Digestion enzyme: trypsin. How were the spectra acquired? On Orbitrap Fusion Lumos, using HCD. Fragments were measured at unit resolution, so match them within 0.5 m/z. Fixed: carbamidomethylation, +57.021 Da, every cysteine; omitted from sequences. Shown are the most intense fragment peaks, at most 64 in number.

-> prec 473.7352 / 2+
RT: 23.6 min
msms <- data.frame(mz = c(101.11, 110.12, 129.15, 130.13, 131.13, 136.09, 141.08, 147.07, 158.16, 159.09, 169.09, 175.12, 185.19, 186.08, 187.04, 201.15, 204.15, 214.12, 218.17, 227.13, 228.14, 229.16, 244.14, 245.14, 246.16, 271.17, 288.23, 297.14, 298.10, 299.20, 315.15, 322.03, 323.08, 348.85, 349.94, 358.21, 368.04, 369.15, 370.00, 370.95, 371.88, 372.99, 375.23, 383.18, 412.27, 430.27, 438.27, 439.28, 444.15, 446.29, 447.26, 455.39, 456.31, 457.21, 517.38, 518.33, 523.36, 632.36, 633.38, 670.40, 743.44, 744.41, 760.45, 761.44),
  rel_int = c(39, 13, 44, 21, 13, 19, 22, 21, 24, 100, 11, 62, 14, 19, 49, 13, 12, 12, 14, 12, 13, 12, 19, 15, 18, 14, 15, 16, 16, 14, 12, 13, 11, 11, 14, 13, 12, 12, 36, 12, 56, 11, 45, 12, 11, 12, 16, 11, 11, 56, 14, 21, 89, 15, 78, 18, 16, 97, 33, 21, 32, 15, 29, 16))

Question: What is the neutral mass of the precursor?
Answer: The expression (m/z − 1.00728) × 2 evaluates to 945.456 Da.

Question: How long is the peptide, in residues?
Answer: Number of residues: 9.

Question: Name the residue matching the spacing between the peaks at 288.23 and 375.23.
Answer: Between the peaks lies a gap of 87.00, matching serine (S), for which the residue mass is 87.03.

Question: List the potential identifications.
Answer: DAQDAASLR [confident]

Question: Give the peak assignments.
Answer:
159.09: a2
632.36: y6
517.38: y5
175.12: y1
446.29: y4
187.04: b2
375.23: y3
633.38: y6 iso1
760.45: y7
518.33: y5 iso1
297.14: b3-H2O
761.44: y7 iso1
288.23: y2
447.26: y4 iso1
271.17: y2-NH3
358.21: y3-NH3
315.15: b3
169.09: b2-H2O

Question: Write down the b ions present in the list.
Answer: b2 and b3.

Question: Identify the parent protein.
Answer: Uncharacterized protein (Tb07.26A24.630, Q57X78), residues 257 to 265.

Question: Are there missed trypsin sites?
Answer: The peptide contains none.